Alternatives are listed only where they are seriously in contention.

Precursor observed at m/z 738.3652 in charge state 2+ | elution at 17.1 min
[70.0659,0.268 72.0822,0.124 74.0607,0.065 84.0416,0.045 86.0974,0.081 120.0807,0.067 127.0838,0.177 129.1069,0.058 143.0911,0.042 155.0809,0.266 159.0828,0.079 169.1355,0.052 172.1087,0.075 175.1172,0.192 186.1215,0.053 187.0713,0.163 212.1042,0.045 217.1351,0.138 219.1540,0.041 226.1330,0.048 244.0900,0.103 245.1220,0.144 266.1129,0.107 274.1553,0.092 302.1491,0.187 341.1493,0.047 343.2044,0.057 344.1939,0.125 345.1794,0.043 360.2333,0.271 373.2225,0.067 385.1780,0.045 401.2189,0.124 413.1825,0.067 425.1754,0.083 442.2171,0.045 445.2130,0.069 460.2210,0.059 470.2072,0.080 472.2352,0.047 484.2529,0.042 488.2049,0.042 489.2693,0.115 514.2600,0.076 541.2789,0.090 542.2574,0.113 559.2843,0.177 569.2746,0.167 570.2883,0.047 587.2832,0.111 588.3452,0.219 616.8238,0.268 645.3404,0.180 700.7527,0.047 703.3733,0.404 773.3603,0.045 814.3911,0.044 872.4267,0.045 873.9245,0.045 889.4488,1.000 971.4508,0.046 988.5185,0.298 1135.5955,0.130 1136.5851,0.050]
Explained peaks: P immonium = 70.07 | V immonium = 72.08 | E-H2O immonium = 84.04 | F immonium = 120.08 | int GP-CO = 127.08 | int GP = 155.08 | y1 = 175.12 | int GK = 186.12 | b2 = 187.07 | b3 = 244.09 | int GPF = 302.15 | b4 = 341.15 | y3-NH3 = 343.20 | int PFV = 344.19 | y3 = 360.23 | int GPFV = 401.22 | a5 = 460.22 | b5-H2O = 470.21 | b5 = 488.20 | y4 = 489.27 | y9-H2O++ = 559.28 | b6-H2O = 569.27 | b6 = 587.28 | y5 = 588.35 | y10++ = 616.82 | y11++ = 645.34 | y6 = 703.37 | b7 = 773.36 | y7-NH3 = 872.43 | y7 = 889.45 | y8 = 988.52 | y9 = 1135.60 | y9 isotope = 1136.59
Sequences that fit: {"GEGPFVWDVEGKR": "99%"}
Mods: none
Molecular formula: C67H98N18O20
Error: -3.1 ppm
Matched intensity: 73%
Bonds covered: 10 of 12
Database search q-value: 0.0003
Protein match: Ornithine aminotransferase, mitochondrial (410582, A0A7M7IW91)
Taxon: Apis mellifera
Precursor neutral mass: 1474.716 Da
Order not fixed by the main ion series: G1-E2, G11-K12

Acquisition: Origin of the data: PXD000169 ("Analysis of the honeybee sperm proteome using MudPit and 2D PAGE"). Sample origin: Apis mellifera. The sample: material: sperm; time: adult male, 2-3 weeks after emergence; method: MudPIT, strong cation exchange then C18, Agilent QTOF. The proteins had been digested by trypsin.